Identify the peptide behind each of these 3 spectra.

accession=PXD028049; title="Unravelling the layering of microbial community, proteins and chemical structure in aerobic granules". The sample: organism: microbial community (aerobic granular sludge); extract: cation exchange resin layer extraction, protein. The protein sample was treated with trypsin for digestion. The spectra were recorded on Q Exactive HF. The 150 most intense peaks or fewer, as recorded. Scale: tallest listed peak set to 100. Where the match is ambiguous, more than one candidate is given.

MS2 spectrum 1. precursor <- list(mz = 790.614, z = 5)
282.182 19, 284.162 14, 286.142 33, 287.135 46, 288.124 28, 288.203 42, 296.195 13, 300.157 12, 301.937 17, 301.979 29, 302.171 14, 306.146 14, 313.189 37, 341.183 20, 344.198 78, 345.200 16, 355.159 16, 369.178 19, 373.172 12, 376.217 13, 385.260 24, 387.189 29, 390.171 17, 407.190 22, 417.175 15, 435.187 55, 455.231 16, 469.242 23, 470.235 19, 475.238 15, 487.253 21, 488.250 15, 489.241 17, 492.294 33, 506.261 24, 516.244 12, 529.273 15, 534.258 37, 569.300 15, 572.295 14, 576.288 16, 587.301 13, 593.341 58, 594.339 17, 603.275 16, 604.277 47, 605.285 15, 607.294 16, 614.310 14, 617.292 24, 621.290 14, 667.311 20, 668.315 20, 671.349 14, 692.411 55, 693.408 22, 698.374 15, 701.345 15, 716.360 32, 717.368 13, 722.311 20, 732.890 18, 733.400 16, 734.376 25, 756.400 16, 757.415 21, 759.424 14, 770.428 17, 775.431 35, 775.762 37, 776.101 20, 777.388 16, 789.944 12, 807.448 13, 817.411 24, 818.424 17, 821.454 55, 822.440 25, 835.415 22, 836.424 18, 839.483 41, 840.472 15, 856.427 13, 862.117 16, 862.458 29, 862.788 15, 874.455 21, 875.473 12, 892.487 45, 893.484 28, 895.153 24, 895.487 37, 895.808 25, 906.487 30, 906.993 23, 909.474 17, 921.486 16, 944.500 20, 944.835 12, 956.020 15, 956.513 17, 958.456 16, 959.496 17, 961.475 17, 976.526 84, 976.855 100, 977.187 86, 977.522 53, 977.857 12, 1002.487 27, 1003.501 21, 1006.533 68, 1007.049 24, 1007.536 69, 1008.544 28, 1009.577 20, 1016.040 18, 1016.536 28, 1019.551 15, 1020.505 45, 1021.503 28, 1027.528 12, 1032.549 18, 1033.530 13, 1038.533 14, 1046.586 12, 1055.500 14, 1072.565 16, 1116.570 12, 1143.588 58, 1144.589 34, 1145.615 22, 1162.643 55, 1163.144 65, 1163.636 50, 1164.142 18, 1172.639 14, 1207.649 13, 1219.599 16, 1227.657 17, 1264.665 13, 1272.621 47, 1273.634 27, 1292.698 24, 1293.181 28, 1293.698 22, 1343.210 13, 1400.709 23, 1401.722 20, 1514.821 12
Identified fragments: 288.20 = y2 +IR; 492.29 = y4 +GF; 593.34 = y5 +T; 692.41 = y6 +V; 807.45 = y7 +D; 906.49 = y16 2+; 956.02 = y17 2+ +V; 1162.64 = y21 2+; 775.43 = y21 3+; 1343.21 = y24 2+ +VM(ox)D; 895.81 = y24 3+; 1072.57 = y29 3+; 306.15 = b3 +FTG; 435.19 = b4 +E; 534.26 = b5 +V; 621.29 = b6 +S; 734.38 = b7 +L; 835.42 = b8 +T; 1020.51 = b10 +GQ; 488.25 = y9-NH3 2+; 862.46 = y15-NH3 2+; 417.18 = b4-H2O; 516.24 = b5-H2O; 603.28 = b6-H2O; 716.36 = b7-H2O; 817.41 = b8-H2O; 1002.49 = b10-H2O; 407.19 = a4; 506.26 = a5; 284.16 = internal SLT-H2O; 286.14 = internal GEV; 287.14 = internal TGQ; 302.17 = internal SLT; 313.19 = internal AQL; 344.20 = internal PFV; 373.17 = internal GEVS; 387.19 = internal TGEV; 345.20 = internal PFV iso1; 594.34 = y5 iso1; 717.37 = b7-H2O iso1; 775.76 = y21 3+ iso1; 776.10 = y21 3+ iso2; 836.42 = b8 iso1; 906.99 = y16 2+ iso1; 956.51 = y17 2+ iso1; 1021.50 = b10 iso1; 1163.14 = y21 2+ iso1; 1163.64 = y21 2+ iso2; 1164.14 = y21 2+ iso3
Best hit: FTGEVSLTGQPFVM(ox)DPTKSVAQLLKEHNADVTGFIR [0.90]
Intensity explained: 37%; Measured neutral mass: 3948.034 Da

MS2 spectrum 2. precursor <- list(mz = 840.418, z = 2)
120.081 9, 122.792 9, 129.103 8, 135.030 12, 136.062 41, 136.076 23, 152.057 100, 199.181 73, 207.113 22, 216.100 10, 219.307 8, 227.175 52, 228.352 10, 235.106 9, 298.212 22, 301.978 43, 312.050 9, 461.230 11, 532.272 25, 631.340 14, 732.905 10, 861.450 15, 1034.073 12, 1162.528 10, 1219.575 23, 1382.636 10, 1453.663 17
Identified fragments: 461.23 = y5; 532.27 = y6 +A; 631.34 = y7 +V; 861.45 = y9 +VM; 1382.64 = y14; 1453.66 = y15 +A; 227.18 = b2 +II; 298.21 = b3 +A; 129.10 = y1-H2O; 199.18 = a2; 207.11 = internal AY-CO; 235.11 = internal AY; 136.08 = imm Y
Best hit: IIAYGDADVMVAGGAEK [0.99]
Intensity explained: 50%; Measured neutral mass: 1678.821 Da

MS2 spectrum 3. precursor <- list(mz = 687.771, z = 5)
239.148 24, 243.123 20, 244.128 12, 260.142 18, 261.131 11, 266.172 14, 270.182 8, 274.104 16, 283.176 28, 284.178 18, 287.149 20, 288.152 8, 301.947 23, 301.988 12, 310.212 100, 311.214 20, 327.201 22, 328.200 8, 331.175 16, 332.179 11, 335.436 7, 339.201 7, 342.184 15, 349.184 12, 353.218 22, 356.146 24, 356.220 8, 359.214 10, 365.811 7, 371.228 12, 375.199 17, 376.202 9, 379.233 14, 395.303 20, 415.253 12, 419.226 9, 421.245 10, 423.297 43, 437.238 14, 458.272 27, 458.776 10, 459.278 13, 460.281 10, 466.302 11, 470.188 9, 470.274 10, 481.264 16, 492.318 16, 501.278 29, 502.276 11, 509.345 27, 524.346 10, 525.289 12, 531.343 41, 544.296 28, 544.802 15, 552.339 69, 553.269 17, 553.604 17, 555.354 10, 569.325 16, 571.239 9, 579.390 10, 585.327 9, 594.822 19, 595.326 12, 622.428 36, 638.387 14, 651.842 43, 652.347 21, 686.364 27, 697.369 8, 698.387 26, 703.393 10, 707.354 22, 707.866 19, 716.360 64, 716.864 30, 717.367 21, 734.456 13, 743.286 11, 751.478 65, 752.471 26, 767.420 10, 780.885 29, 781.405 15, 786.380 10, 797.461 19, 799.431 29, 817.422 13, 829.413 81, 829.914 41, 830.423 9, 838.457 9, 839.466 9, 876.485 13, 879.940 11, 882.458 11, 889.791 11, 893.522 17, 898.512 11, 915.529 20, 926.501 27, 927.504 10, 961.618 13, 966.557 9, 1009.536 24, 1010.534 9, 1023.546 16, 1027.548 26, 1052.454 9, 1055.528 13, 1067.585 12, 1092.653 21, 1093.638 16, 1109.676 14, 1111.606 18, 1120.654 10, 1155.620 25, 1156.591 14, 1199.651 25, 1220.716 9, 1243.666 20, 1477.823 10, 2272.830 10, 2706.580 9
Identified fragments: 531.34 = y4; 266.17 = y4 2+; 703.39 = y6 +GD; 915.53 = y8 +VI; 458.27 = y8 2+; 544.30 = y10 2+ +GD; 594.82 = y11 2+ +T; 651.84 = y12 2+ +N; 716.36 = y13 2+ +E; 780.89 = y14 2+ +E; 829.41 = y15 2+ +P; 553.27 = y15 3+; 879.94 = y16 2+ +T; 509.35 = b5; 622.43 = b6 +L; 751.48 = b7 +E; 961.62 = b9 +PI; 1092.65 = b10 +M; 799.43 = y7-NH3; 898.51 = y8-NH3; 707.35 = y13-H2O 2+; 379.23 = b4-NH3; 492.32 = b5-NH3; 734.46 = b7-NH3; 270.18 = internal VIG; 274.10 = internal TGD; 310.21 = internal PVL; 342.18 = internal PIM; 356.15 = internal PEE; 356.22 = internal LLE; 359.21 = internal MKV; 423.30 = internal PVLL; 470.19 = internal PEEN; 552.34 = internal PVLLE; 571.24 = internal PEENT; 698.39 = internal PIMKVE; 311.21 = internal PVL iso1; 458.78 = y8 2+ iso1; 544.80 = y10 2+ iso1; 553.60 = y15 3+ iso1; 595.33 = y11 2+ iso1; 652.35 = y12 2+ iso1; 716.86 = y13 2+ iso1; 717.37 = y13 2+ iso2; 829.91 = y15 2+ iso1
Best hit: AKPVLLEPIMKVEVETPEENTGDVIGDLSRR [0.99]
Intensity explained: 51%; Measured neutral mass: 3433.819 Da